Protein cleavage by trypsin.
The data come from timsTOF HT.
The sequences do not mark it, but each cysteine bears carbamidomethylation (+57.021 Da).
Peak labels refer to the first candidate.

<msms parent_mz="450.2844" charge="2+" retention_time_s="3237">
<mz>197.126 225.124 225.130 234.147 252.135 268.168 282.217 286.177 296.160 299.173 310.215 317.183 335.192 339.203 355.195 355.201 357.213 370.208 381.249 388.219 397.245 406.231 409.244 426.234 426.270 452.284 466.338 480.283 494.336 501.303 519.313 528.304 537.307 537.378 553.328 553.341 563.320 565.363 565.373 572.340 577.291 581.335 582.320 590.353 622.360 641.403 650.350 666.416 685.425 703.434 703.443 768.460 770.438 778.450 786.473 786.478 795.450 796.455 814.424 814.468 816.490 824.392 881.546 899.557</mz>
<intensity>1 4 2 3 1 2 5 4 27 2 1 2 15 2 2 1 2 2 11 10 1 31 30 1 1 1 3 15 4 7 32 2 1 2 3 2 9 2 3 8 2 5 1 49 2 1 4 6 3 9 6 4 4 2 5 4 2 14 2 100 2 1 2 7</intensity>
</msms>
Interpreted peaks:
y2: 234.147
y3: 335.192
y4: 406.231
y5: 519.313
y6: 590.353
y7: 703.434
y8: 786.473
b2: 197.126
b3: 310.215
b4: 381.249
b5: 494.336
b6: 565.373
b7: 666.416
y3-H2O: 317.183
y4-H2O: 388.219
y5-H2O: 501.303
y6-H2O: 572.340
y7-H2O: 685.425
y8-H2O: 768.460
a3: 282.217
a5: 466.338
a6: 537.378
prec: 899.557
internal-T[-18.0106]LA: 268.168
internal-LAT: 286.177
internal-ALAT: 357.213
Candidates, best first:
  IT[-18.0106]LALATSK: 90%
Formula: C41H74N10O12; Calculated mass: 898.5488 Da; Mass error: +6.1 ppm; Explained intensity: 47%; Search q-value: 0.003; Neutral mass: 898.554 Da